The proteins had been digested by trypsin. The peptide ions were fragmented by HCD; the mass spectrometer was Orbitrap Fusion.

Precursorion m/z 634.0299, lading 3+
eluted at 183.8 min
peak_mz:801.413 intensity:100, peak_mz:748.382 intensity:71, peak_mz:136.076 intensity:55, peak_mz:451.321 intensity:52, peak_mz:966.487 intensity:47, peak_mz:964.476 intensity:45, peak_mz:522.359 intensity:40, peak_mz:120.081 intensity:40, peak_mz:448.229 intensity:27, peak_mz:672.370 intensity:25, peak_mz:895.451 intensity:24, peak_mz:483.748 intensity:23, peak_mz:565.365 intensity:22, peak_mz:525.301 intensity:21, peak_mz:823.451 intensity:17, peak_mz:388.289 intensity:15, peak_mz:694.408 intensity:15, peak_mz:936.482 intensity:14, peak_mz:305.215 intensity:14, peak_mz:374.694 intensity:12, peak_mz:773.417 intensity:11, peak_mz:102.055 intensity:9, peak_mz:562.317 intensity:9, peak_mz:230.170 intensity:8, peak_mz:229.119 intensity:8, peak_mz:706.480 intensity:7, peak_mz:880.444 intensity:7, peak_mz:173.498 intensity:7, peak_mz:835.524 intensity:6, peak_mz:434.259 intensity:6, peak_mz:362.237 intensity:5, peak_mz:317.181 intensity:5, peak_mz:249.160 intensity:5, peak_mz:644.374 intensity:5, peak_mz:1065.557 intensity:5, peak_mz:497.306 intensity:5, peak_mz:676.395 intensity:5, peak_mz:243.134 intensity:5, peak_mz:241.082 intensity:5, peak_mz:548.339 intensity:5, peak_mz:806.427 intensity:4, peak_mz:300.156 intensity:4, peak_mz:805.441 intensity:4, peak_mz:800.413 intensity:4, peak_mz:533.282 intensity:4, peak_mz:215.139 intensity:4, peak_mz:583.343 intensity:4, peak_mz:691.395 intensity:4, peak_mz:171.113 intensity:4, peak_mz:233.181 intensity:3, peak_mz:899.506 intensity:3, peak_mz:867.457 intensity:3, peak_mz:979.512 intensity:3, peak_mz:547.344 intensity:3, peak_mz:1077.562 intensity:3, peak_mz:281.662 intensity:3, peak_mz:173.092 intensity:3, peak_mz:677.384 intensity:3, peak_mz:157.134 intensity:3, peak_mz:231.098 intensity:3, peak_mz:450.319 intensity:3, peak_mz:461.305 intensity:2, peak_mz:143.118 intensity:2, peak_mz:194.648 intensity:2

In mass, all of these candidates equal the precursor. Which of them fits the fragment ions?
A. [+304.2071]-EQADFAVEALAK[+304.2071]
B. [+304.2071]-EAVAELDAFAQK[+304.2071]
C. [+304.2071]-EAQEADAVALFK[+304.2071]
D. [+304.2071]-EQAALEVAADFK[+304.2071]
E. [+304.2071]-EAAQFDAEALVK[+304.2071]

Chosen: A ([+304.2071]-EQADFAVEALAK[+304.2071]).

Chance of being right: 0.99
Fragment matches:
102.06 imm E
120.08 imm F
300.16 AVE internal
305.22 intact tag
434.26 b1
451.32 y1
522.36 y2
562.32 b2
706.48 y4
748.38 b4
835.52 y5
867.46 a5
895.45 b5
966.49 b6
1065.56 b7
Probably co-isolated: [+304.2071]-GYFEYIEENK[+304.2071] [z=3] - b2 525.30, y2 565.37, b3 672.37, y3 694.41, b4 801.41, y4 823.45, b5 964.48, b6 1077.56